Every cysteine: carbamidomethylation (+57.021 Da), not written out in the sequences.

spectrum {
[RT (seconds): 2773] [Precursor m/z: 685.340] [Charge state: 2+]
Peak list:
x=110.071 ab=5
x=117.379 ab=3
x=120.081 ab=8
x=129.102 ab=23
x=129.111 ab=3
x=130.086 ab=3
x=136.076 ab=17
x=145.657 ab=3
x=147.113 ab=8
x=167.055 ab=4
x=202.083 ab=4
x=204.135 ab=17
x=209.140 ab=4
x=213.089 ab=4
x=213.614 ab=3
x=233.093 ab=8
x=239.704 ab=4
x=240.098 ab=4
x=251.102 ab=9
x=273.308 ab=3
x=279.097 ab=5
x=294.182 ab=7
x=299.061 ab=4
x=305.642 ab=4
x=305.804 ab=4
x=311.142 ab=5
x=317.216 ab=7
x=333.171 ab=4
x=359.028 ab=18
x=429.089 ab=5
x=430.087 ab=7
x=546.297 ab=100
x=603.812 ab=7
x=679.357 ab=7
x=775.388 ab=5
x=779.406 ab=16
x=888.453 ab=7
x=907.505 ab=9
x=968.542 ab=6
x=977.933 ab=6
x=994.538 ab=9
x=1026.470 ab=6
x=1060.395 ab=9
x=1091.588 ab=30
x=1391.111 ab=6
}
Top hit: YDPSKEWFLGK
Probability correct: 0.90
Mods: none; Monoisotopic mass: 1368.6714 Da; Explained intensity: 62%; Bond coverage: 8 of 10; From protein: Beta-1,3-glucosyltransferase (B3GLCT, Q6Y288); Species: Homo sapiens; Precursor neutral mass: 1368.665 Da; Order not shown by the fragments: E6-F8
Peaks accounted for: 120.081 -> immonium F; 129.102 -> y1-18; 130.086 -> y1-17; 136.076 -> immonium Y; 147.113 -> y1; 204.135 -> y2; 251.102 -> a2; 279.097 -> b2; 317.216 -> y3; 546.297 -> y9(2+); 603.812 -> y10(2+); 779.406 -> y6; 907.505 -> y7; 994.538 -> y8; 1091.588 -> y9

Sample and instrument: Material from Homo sapiens was analysed. Protein cleavage by trypsin. Fragmentation was done with HCD.